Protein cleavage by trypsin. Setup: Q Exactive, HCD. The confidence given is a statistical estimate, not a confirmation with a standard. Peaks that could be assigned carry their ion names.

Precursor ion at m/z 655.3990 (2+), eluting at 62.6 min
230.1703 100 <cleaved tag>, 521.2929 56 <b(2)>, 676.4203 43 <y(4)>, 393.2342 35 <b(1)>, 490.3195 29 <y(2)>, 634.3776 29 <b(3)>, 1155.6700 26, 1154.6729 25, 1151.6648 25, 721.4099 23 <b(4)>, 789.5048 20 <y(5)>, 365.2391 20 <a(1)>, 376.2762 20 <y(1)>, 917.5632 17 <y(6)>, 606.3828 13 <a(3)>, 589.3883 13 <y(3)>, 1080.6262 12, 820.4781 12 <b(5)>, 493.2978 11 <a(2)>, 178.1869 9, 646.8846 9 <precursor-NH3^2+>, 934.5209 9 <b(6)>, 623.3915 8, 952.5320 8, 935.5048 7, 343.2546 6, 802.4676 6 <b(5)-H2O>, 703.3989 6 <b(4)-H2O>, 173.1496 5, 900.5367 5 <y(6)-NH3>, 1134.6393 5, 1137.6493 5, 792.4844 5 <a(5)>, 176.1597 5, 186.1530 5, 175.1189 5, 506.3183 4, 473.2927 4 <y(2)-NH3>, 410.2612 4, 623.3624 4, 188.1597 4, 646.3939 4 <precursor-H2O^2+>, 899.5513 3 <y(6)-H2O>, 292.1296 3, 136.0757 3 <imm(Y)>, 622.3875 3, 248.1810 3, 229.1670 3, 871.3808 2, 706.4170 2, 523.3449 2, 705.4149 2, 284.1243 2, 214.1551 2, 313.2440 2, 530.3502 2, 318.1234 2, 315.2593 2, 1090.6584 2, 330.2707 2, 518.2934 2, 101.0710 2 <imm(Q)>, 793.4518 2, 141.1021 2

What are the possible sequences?
[TMT6plex]-YQISVNK[TMT6plex]
Conf.: very high, 99%

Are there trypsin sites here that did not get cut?
Missed sites: 0.